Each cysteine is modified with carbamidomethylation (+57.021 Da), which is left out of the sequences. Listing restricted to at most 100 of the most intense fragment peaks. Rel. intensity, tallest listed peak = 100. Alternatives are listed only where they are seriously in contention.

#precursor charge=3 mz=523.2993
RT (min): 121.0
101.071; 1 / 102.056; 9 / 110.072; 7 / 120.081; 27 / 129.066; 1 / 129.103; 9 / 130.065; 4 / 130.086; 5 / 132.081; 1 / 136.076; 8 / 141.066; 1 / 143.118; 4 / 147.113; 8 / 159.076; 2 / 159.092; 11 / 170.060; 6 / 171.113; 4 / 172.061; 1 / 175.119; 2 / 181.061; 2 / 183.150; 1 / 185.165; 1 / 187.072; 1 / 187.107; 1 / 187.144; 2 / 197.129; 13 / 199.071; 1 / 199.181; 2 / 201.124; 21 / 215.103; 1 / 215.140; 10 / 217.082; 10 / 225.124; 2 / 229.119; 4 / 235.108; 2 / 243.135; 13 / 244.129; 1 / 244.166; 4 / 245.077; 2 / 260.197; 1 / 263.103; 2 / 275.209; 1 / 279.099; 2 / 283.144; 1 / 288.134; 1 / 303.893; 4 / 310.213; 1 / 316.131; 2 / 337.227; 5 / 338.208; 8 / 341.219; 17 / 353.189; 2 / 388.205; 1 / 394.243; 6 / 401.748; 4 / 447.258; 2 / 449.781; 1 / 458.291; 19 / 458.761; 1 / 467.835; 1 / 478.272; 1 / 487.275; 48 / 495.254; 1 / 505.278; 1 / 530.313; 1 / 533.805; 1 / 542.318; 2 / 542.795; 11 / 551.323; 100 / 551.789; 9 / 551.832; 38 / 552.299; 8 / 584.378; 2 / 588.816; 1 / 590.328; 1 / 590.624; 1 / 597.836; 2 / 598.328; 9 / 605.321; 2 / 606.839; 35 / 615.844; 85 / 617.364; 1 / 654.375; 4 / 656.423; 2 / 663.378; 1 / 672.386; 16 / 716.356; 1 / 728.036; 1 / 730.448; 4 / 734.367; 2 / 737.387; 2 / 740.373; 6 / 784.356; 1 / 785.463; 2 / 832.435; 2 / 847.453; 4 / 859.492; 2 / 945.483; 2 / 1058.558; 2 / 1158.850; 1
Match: [Gln->pyro-Glu]-QLLEGELETLRRK, 0.99
Modified residues: cyclisation to pyroglutamate on the N-terminus; Mass error: +2.0 ppm; Intensity explained: 50%; Species: Homo sapiens; Measured neutral mass: 1566.876 Da
Fragment assignments: y(1) 147.113; y(5) 2+ 337.227; y(6) 2+ 401.748; y(7) 2+ 458.291; y(9) 2+ 551.323; y(10) 2+ 615.844; y(11) 2+ 672.386; b(2) 225.124; b(3) 338.208; y(1)-H2O 129.103; y(1)-NH3 130.086; y(5)-NH3 656.423; y(6)-NH3 785.463; y(7)-NH3 2+ 449.781; y(9)-H2O 2+ 542.318; y(10)-H2O 2+ 606.839; y(11)-H2O 2+ 663.378; a(2) 197.129; a(3) 310.213; int EG-CO 159.076; int EG 187.072; int TL-CO 187.144; int TL 215.140; int LE 243.135; imm Q 101.071; imm E 102.056

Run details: The sample was obtained from Homo sapiens. Experimental condition: material: stimulated saliva; extract: LysC and trypsin digest; method: nano-LC C18 reversed phase, Q Exactive HF, top12 DDA HCD. The proteins underwent trypsin digestion. The spectra were recorded with HCD fragmentation.